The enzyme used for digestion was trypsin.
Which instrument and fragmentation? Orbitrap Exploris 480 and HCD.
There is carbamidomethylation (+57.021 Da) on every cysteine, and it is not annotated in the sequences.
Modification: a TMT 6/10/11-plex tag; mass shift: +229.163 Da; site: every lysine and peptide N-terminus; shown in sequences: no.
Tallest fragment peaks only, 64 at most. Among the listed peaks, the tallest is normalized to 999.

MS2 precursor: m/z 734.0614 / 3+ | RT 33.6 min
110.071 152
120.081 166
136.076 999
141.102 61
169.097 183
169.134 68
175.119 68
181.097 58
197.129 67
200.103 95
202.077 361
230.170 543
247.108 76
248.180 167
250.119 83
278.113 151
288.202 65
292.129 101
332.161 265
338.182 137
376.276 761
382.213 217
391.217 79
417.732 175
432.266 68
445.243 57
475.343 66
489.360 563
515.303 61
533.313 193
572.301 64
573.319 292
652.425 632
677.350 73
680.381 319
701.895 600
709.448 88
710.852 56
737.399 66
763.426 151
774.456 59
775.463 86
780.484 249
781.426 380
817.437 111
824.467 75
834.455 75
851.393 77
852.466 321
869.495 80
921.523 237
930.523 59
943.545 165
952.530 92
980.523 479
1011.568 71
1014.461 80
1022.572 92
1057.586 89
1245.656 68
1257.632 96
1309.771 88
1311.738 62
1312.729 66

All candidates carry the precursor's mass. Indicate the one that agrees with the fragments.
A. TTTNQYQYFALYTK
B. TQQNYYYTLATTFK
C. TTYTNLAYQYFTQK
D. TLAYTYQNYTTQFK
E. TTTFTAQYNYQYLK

E. Matches among the b and y ions: 3 for A, 1 for B, 2 for C, 1 for D and 13 for E.

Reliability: 0.99
Peak assignments: 136.076 (imm Y) | 376.276 (y1) | 652.425 (y3) | 489.360 (y2) | 230.170 (cleaved tag) | 980.523 (b7) | 781.426 (b5) | 852.466 (b6) | 680.381 (b4) | 780.484 (y4) | 533.313 (b3) | 120.081 (imm F) | 943.545 (y5) | 278.113 (YN internal) | 763.426 (b5-H2O) | 292.129 (QY internal) | 1257.632 (b9) | 200.103 (AQ internal) | 952.530 (a7) | 1057.586 (y6) | 250.119 (YN-CO internal) | 834.455 (b6-H2O) | 824.467 (a6) | 432.266 (b2) | 515.303 (b3-H2O)